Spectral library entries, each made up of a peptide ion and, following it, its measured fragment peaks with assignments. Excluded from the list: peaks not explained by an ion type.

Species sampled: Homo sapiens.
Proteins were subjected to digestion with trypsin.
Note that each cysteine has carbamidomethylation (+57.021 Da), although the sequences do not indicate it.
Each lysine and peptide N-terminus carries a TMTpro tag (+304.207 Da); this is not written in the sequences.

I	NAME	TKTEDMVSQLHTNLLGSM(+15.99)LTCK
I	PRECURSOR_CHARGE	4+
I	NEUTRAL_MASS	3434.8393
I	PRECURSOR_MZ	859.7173
mass I(rel) ion
2446.328 7 b17-H2O
2094.115 30 b13
2076.105 30 b13-H2O
2066.122 6 a13
1980.073 21 b12
1962.061 15 b12-H2O
1952.076 4 a12
1879.027 16 b11
1851.034 6 a11
1741.967 38 b10
1713.971 3 a10
1628.882 52 b9
1610.870 24 b9-H2O
1600.886 11 a9
1500.823 26 b8
1482.814 15 b8-H2O
1413.791 39 b7
1314.723 38 b6
1229.655 3 y8
1183.683 58 b5
1165.656 8 y8-CH4SO
1116.573 8 y7
1068.654 8 b4
1059.553 4 y6
1052.573 27 y16-H2O 2+
995.554 9 y6-CH4SO
972.519 4 y5
940.018 3 b11 2+
908.519 11 y5-CH4SO
825.483 19 y4
611.351 50 y2
466.240 9 internal-SQLH
451.320 39 y1
419.786 5 b2 2+
406.262 6 b1
353.157 9 internal-HTN
335.147 3 internal-HTN-H2O
329.181 6 internal-SQL
306.180 3 y2 2+
305.215 19 cleaved tag
251.150 5 internal-LH
239.114 7 internal-HT
235.075 3 internal-SM(+15.99)
223.156 3 internal-LH-CO
221.103 5 internal-HT-H2O
216.098 20 internal-SQ
110.072 100 immonium H
104.053 3 immonium M
101.071 11 immonium Q
Confidence: 99%

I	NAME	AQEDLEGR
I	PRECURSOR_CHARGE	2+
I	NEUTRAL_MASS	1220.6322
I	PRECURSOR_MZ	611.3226
mass I(rel) ion
990.507 6 b6
861.463 10 b5
846.396 6 y7
833.469 2 a5
829.368 3 y7-NH3
828.383 2 y7-H2O
748.380 46 b4
718.336 6 y6
633.352 8 b3
605.359 2 a3
589.294 21 y5
572.269 6 y5-NH3
571.283 2 y5-H2O
504.310 15 b2
486.218 2 internal-QEDL
474.267 94 y4
457.240 4 y4-NH3
376.251 23 b1
373.135 12 internal-QED
361.183 8 y3
358.161 3 internal-EDL
355.125 5 internal-QED-H2O
348.257 7 a1
344.156 4 y3-NH3
340.150 2 internal-EDL-H2O
305.214 10 cleaved tag
300.155 2 internal-LEG
258.109 6 internal-QE
245.077 3 internal-ED
243.134 5 internal-LE
232.140 100 y2
229.119 3 internal-DL
227.067 2 internal-ED-H2O
215.139 3 internal-LE-CO
215.114 17 y2-NH3
175.119 41 y1
158.092 25 y1-NH3
157.108 3 y1-H2O
112.087 15 immonium R-NH3
102.055 8 immonium E
101.071 4 immonium Q
Confidence: 99%